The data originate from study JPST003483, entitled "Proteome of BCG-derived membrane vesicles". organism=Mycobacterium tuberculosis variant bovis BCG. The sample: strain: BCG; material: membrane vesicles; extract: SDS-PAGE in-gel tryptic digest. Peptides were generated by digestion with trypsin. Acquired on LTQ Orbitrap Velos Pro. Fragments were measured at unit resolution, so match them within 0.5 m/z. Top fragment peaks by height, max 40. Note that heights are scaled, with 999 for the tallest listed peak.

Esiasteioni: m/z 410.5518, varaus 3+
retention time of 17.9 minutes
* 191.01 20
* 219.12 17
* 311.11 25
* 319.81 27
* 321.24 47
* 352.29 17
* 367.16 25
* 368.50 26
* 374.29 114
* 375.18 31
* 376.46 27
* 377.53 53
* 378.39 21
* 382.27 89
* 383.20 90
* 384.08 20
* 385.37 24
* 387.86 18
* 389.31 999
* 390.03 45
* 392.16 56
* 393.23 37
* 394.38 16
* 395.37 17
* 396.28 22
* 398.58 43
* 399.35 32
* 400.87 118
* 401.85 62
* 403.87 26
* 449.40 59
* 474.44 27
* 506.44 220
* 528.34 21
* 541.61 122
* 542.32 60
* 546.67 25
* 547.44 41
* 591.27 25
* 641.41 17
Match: M(+15.99)ANAGQLQRPK
Estimated probability: 99%
Molecular formula: C50H88N18O16S; Mass error: -0.9 ppm; Backbone bonds with an ion: 6 of 10; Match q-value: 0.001; Protein: L-asparagine permease 2 (ansP2, P9WQM7); Position in protein: 398-408; Observed mass: 1228.634 Da
Annotated peaks: y9++ 506.44, y10++ 541.61, y3-NH3 383.20, y3-H2O 382.27, y8++ 449.40, y5++ 321.24, y6++ 385.37, y4 528.34, y3-NH3 isotope 384.08, b2 219.12, y5 641.41